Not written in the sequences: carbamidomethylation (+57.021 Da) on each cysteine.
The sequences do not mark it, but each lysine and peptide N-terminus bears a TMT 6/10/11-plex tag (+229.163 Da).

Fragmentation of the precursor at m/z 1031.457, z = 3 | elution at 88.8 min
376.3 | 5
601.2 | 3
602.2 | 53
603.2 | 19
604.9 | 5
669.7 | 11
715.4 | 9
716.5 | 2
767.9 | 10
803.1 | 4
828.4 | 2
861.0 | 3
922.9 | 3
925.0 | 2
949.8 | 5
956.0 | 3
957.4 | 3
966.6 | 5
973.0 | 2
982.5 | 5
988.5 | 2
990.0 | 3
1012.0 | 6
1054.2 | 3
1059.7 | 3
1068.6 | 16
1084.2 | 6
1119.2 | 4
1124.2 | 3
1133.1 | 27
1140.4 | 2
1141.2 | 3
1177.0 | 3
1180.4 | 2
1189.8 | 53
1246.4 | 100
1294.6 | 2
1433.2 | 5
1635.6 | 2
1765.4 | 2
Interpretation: AQGQADES[Phospho]S[Phospho]ENEEEEIELIPEK [probable]
Modified residues: phosphorylation on S8 and phosphorylation on S9 | Calculated monoisotopic mass: 3091.3565 Da | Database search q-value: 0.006 | Protein: Jerky protein homolog-like (JRKL, Q9Y4A0) | Position in protein: 453-474 | Measured neutral mass: 3091.349 Da | Residues the ladder does not order: A1-E12, P20-E21
Peak identities: [(376.3, "y1"), (602.2, "y3"), (603.2, "y3 13C"), (715.4, "y4"), (716.5, "y4 13C"), (828.4, "y5"), (949.8, "y14-H3PO4^2"), (957.4, "y6"), (990.0, "y14-H2O^2"), (1012.0, "b15^2"), (1068.6, "b16^2"), (1084.2, "b17-H3PO4^2"), (1133.1, "b17^2"), (1140.4, "b18-H3PO4^2"), (1180.4, "b18-H2O^2"), (1189.8, "b18^2"), (1246.4, "b19^2"), (1635.6, "b12")]

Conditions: Sample species: Homo sapiens. Sample conditions: strain: HEK293T; material: cells; extract: phosphopeptide enrichment (Fe-NTA); fraction: 2. Proteolysis: trypsin. Recorded with CID fragmentation (instrument: Orbitrap Fusion Lumos). The fragment scans are low resolution (about ±0.5 m/z).